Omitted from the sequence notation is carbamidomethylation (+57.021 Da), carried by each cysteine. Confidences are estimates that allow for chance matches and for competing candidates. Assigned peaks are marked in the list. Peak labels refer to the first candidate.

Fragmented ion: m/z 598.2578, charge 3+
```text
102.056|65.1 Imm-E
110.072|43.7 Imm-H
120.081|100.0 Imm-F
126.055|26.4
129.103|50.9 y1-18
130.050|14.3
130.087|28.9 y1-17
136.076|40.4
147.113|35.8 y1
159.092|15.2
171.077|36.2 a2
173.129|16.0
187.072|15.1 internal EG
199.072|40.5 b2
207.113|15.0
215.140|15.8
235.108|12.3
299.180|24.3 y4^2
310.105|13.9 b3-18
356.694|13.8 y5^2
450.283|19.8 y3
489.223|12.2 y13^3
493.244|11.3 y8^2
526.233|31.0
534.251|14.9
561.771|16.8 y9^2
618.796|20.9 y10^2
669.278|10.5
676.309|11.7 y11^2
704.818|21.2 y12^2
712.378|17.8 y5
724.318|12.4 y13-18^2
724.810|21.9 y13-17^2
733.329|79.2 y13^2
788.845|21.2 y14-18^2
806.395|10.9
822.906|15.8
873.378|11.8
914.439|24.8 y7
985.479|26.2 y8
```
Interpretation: [Gln->pyro-Glu]-QSEGGDNHASDDFFRK (prob. 99%)
Molecular formula: C75H105N23O29; Calculated mass: 1791.7449 Da; Protein: 4-aminobutyrate aminotransferase, mitochondrial (ABAT, P80404); Protein positions: 296-311; Protein's organism: Homo sapiens; Measured neutral mass: 1791.752 Da; Stretches of unproven order: Q1-S2, S10-D11, F14-R15

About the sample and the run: The sample material stems from Homo sapiens. Sample details: method: Q Exactive, LC-MS/MS. MS2 fragmentation method: HCD.